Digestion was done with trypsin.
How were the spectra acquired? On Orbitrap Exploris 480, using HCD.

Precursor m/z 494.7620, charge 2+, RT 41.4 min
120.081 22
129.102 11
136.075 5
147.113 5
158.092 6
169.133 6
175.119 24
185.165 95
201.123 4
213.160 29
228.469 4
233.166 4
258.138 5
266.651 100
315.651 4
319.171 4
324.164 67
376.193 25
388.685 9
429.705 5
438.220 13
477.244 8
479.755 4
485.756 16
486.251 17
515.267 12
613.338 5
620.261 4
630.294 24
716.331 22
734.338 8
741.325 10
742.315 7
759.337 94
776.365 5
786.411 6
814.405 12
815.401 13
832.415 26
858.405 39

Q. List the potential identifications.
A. LVEDRGSGR
Conf.: confident, 99%

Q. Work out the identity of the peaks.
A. {"y1-NH3+": 158.092, "y1+": 175.119, "a2+": 185.165, "b2+": 213.160, "y5-NH3++": 258.138, "y5++": 266.651, "y6-NH3++": 315.651, "y3+": 319.171, "y6++": 324.164, "y4+": 376.193, "y7++": 388.685, "y8-NH3++": 429.705, "y8++": 438.220, "parent-H2O++": 485.756, "parent-NH3++": 486.251, "y5-NH3+": 515.267, "y6-NH3+": 630.294, "y7-NH3+": 759.337, "y7+": 776.365, "a8+": 786.411, "b8+": 814.405, "b8+ iso1": 815.401, "y8-NH3+": 858.405}

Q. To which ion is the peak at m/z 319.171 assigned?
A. That peak, m/z 319.171, is y3+: the last 3 residues (SGR), charge 1+.